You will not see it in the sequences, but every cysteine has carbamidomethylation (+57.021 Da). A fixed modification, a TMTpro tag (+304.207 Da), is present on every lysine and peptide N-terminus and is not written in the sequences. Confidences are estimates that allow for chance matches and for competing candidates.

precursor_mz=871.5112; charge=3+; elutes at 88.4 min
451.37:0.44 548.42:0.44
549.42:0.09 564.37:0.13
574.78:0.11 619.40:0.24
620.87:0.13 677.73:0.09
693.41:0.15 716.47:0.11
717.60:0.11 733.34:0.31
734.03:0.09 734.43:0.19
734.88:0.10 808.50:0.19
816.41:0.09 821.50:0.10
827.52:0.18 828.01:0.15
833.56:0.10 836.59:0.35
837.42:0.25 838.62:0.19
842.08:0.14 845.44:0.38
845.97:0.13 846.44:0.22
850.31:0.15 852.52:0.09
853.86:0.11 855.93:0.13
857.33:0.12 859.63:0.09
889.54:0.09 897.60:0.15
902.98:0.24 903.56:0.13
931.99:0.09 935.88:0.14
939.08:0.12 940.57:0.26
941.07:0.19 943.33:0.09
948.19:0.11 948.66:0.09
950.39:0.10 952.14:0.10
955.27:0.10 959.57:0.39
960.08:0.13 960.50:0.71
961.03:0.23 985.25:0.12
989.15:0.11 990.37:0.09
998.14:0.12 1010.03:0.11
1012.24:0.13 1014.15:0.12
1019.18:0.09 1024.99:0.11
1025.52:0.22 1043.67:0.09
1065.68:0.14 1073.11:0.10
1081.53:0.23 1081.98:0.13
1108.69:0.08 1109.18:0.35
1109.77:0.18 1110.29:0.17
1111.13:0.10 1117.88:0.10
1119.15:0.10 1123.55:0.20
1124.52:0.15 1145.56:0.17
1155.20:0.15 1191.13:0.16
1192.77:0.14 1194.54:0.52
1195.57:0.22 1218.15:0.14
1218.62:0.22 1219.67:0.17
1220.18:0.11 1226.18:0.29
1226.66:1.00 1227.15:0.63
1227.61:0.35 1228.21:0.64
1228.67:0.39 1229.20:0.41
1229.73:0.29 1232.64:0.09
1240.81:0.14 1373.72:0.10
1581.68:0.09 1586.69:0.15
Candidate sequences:
  AQNDLIWNIKDELK [99%]
Mods: only the fixed ones; Molecular formula: C100[13C]21H197N23[15N]6O33; Bonds covered: 10 of 13; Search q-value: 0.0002; Protein match: Poly [ADP-ribose] polymerase 1 (PARP1, P09874); Organism: Homo sapiens; Measured neutral mass: 2611.512 Da; Residues whose order the peaks leave open: Q2-N3, N8-I9
Assignments: 451.37 y(1), 564.37 y(2), 693.41 y(3), 733.34 b(4), 808.50 y(4), 827.52 y(8)^2, 902.98 b(10)^2, 940.57 y(10)^2, 959.57 b(6), 960.50 b(11)^2, 998.14 y(11)^2, 1024.99 b(12)^2, 1081.53 b(13)^2, 1119.15 y(13)^2, 1145.56 b(7), 1240.81 y(5)

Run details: This sample is of Homo sapiens origin. Experimental condition: material: cultured cells; mixed conditions: mesothelioma patient-derived cell lines 7T, 8T, 13T and healthy primary control cells. The proteins were cleaved with trypsin. Run on Orbitrap Fusion Lumos, fragmented with CID. Fragments were measured at unit resolution, so match them within 0.5 m/z.